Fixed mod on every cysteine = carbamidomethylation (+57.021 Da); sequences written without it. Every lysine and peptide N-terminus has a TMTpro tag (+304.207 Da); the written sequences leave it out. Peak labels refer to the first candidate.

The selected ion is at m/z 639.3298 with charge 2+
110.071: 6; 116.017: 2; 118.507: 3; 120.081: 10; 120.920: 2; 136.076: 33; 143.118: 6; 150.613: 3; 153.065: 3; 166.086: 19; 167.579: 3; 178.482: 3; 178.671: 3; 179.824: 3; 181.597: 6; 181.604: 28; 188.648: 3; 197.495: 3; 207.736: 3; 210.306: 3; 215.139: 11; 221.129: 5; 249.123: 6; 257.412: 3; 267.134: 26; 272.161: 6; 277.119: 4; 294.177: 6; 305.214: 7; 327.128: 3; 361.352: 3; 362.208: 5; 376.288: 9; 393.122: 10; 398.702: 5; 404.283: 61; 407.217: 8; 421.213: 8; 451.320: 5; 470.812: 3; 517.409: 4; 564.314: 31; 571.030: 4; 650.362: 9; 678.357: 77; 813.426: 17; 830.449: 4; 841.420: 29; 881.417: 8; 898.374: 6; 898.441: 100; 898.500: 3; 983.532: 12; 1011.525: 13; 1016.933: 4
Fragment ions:
166.086,y1
267.134,y2
404.283,b1
564.314,b2
678.357,b3
841.420,b4
898.441,b5
1011.525,b6
249.123,y2-H2O
362.208,y3-H2O
881.417,b5-NH3
376.288,a1
650.362,a3
813.426,a4
983.532,a6
215.139,int LT
272.161,int GLT
120.081,immonium F
136.076,immonium Y
305.214,cleaved tag
Sequences that fit:
  VCNYGLTF: 99%
Chemical formula: C52[13C]7H89N11[15N]2O16S | Error: +0.3 ppm | Backbone bonds with an ion: 7 of 7 | Protein's organism: Mus musculus | Peptide ends: one end was not made by the enzyme

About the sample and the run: The material is from Mus musculus. Recorded for this sample: multiplex: pooled TMTpro-16plex channels of mixed experimental conditions. The digesting enzyme was trypsin. MS instrument: Orbitrap Eclipse | fragmentation: HCD.